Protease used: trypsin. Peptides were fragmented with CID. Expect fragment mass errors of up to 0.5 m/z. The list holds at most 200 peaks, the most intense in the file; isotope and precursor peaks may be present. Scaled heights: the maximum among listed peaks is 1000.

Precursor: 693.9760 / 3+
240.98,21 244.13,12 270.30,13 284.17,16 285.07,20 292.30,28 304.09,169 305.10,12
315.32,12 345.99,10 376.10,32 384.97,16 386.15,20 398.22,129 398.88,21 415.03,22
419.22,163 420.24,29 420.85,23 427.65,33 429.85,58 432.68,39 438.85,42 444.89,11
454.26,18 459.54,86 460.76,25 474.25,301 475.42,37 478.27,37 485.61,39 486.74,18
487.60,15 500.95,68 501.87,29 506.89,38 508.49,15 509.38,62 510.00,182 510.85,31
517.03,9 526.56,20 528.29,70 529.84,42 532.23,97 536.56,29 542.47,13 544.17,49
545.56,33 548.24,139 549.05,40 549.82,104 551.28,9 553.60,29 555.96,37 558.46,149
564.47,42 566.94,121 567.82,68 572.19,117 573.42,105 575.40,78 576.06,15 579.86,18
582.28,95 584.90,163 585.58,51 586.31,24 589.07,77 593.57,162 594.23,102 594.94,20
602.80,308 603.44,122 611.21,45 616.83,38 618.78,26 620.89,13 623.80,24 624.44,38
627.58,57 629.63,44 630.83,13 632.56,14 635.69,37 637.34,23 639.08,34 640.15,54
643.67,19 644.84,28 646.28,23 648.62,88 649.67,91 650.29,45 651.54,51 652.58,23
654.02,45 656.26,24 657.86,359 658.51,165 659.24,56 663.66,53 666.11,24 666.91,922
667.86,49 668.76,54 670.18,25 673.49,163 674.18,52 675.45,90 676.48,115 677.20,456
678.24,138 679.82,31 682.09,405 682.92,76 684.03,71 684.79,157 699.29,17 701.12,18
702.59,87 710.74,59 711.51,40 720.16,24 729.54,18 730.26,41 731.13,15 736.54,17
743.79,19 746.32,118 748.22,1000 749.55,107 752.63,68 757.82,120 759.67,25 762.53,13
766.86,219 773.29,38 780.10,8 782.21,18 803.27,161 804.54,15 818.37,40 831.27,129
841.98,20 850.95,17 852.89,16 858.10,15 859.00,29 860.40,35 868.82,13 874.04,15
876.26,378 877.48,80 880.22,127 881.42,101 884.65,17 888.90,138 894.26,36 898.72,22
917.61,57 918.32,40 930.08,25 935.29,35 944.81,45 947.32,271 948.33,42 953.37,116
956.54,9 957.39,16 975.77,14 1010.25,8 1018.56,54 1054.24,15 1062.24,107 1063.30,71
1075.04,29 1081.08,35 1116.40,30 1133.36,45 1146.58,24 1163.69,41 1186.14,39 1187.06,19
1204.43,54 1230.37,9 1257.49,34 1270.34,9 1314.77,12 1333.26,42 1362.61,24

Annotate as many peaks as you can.
304.09 y2+ +ER, 419.22 y3+ +D, 548.24 y4+ +E, 677.20 y5+ +E, 748.22 y6+ +A, 876.26 y7+ +Q, 947.32 y8+ +A, 474.25 y8++, 1062.24 y9+ +D, 582.28 y10++ +T, 398.22 b3+ +RQL, 572.19 b5+ +SS, 746.32 b7+ +SS, 803.27 b8+ +G, 459.54 b9++ +N, 510.00 b10++ +T, 1133.36 b11+ +D, 1204.43 b12+ +A, 602.80 b12++, 666.91 b13++ +Q, 766.86 b15++ +AE, 831.27 b16++ +E, 888.90 b17++ +D, 730.26 y6-H2O+, 657.86 b13-H2O++, 757.82 b15-H2O++, 594.23 b12-NH3++ or b12-H2O++, 953.37 b18++ or y18-H2O++, 420.24 y3+ isotope, 549.05 y4+ isotope, 678.24 y5+ isotope, 731.13 y6-H2O+ isotope, 948.33 y8+ isotope, 1063.30 y9+ isotope

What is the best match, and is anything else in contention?
RQLSSSSGNTDAQAEEDER [confident, 99%]

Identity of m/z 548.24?
Peak m/z 548.24 -> y4+: the last 4 residues (EDER), charge 1+.

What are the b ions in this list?
b3, b5, b7, b8, b9, b10, b11, b12, b13, b15, b16 and b17.

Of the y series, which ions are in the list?
y2, y3, y4, y5, y6, y7, y8, y9 and y10.

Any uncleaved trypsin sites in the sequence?
1, located after R1.